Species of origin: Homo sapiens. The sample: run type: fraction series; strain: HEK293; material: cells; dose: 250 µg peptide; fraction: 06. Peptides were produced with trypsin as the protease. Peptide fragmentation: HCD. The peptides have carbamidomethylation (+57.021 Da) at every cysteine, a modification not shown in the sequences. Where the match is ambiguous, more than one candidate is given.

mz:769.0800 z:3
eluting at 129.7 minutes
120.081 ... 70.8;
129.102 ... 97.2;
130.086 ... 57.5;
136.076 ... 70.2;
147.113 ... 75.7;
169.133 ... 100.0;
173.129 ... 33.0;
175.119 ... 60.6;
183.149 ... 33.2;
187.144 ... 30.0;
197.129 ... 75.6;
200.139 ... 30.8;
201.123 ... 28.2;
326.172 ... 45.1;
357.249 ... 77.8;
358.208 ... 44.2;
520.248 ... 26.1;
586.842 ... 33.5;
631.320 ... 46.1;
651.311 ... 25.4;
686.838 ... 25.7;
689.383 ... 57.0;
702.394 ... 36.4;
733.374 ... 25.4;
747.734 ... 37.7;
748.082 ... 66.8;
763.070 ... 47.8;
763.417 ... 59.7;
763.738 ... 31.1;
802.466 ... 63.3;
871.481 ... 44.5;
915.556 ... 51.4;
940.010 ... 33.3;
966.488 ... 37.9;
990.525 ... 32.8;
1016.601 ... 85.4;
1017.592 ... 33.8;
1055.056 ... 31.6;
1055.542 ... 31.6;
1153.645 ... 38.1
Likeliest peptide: PVETHSLQM(ox)LHTILSTGSPLK
Confidence: 99%
PTMs: oxidation on M9; Formula: C101H169N27O32S; Calculated monoisotopic mass: 2304.2148 Da; Precursor error: +1.5 ppm; Cleavages seen: 12 of 20; Protein's organism: Homo sapiens; Neutral mass: 2304.218 Da
Fragment annotation: 169.133 (a2) | 129.102 (y1-H2O) | 1016.601 (y10) | 357.249 (y3) | 147.113 (y1) | 197.129 (b2) | 802.466 (y8) | 130.086 (y1-NH3) | 689.383 (y7) | 915.556 (y9) | 763.070 (parent-H2O^3) | 326.172 (b3) | 871.481 (y16^2) | 966.488 (b18-NH3^2) | 940.010 (y17^2) | 173.129 (internal-SL-CO) | 990.525 (y18^2) | 1055.056 (y19^2) | 201.123 (internal-SL) | 520.248 (b9^2) | 686.838 (b12-H2O^2) | 651.311 (b6)